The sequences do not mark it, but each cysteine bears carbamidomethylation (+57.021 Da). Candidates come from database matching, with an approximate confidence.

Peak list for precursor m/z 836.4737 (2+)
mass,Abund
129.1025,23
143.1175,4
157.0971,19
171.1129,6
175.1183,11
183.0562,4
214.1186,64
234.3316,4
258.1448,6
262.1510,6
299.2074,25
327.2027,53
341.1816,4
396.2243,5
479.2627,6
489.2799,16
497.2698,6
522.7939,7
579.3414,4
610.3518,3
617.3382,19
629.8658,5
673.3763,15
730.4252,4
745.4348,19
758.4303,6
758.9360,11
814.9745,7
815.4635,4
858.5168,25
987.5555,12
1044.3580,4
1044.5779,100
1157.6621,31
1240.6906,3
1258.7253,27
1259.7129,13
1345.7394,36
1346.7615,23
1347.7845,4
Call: (carb)-LGLSTLGELKQNLSR (near certain, 99%)
PTMs: carbamylation on the N-terminus; Error: +0.8 ppm; Species: Homo sapiens; Observed mass: 1670.933 Da; Order not shown by the fragments: N12-L13
Ion assignments: 1044.5779 is y9 | 214.1186 is b2 | 327.2027 is b3 | 1345.7394 is y12 | 1157.6621 is y10 | 1258.7253 is y11 | 858.5168 is y7 | 299.2074 is a3 | 129.1025 is a1 | 157.0971 is b1 | 617.3382 is y5 | 745.4348 is y6 | 489.2799 is y4 | 673.3763 is y12^2 | 987.5555 is y8 | 175.1183 is y1 | 522.7939 is y9^2 | 258.1448 is internal-GLS | 171.1129 is internal-GL | 262.1510 is y2 | 758.4303 is y14^2 | 497.2698 is b5-18 | 629.8658 is y11^2 | 396.2243 is b4-18 | 143.1175 is internal-GL-28 | 579.3414 is y10^2 | 1240.6906 is y11-18 | 610.3518 is b6-18

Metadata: Origin (species): Homo sapiens. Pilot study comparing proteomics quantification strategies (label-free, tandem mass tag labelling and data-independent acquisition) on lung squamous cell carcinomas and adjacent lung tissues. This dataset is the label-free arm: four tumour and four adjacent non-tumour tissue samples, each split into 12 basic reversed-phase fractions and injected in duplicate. Experimental condition: material: lung tissue; clinical group: lung squamous cell carcinoma tumor; method: label-free LC-MS/MS, Q Exactive, basic reversed-phase fractionation; fraction: bRPLC fraction 03. Digestion: trypsin. Ion dissociation was performed by HCD.